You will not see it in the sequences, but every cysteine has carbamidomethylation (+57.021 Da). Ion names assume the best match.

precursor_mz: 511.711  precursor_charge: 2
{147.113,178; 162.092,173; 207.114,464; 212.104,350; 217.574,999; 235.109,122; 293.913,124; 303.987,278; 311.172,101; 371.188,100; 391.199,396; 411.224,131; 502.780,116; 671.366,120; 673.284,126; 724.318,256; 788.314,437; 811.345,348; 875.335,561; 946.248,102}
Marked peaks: 147.113 (y1), 411.224 (y3), 673.284 (y5), 788.314 (y6), 235.109 (b2), 724.318 (y6-CH4SO), 811.345 (y7-CH4SO), 207.114 (a2)
Best match: FSDDM(ox)YTK (confidence 0.99)
Modifications: oxidation on M5; Calculated monoisotopic mass: 1021.4063 Da; Share of listed intensity explained: 38%; Taxon: Danio rerio; Measured neutral mass: 1021.407 Da; Order not shown by the fragments: F1-S2, D4-M5, Y6-T7

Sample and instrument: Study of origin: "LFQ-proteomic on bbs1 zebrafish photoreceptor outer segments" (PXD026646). Organism(s): Danio rerio. Sample details: material: photoreceptor outer segments (retina); genotype: bbs1 knockout; time: adult, 5 months; extract: sucrose gradient enriched outer segments. The proteins were cleaved with trypsin. Peptides were fragmented with HCD and the spectra were recorded on Q Exactive HF.